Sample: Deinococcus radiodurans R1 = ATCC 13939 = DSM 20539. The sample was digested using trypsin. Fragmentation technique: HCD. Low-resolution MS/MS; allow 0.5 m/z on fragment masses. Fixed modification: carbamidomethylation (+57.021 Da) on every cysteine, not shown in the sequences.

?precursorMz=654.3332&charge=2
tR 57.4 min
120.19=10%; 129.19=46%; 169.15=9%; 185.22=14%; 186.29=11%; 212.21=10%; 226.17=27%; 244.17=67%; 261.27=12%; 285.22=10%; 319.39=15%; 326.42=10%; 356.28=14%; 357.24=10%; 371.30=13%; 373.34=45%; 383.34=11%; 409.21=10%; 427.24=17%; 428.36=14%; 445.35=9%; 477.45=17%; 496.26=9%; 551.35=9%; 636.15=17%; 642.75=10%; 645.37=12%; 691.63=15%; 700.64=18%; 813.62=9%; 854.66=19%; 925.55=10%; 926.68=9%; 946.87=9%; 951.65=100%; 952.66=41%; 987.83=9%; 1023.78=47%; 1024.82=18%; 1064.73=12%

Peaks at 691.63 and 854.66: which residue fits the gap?
The separation is 163.03, consistent with tyrosine (Y) at residue mass 163.06.

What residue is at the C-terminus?
Arginine, R.

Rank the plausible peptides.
{"ENIPYTLSASGR": 0.99}

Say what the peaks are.
319.39 y3; 477.45 y5; 691.63 y7; 854.66 y8; 951.65 y9; 1064.73 y10; 244.17 b2; 373.34 y4-NH3; 226.17 b2-H2O; 813.62 b7-H2O; 645.37 parent-H2O++; 952.66 y9 isotope

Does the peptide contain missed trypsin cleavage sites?
No, none.

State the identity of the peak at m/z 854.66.
m/z 854.66 is identified as y8, representing the last 8 residues (YTLSASGR), charge 1+.

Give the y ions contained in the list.
y3, y5, y7, y8, y9 and y10.

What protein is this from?
Endoglucanase, putative (DR_0229, Q9RXS7), residues 302 to 313.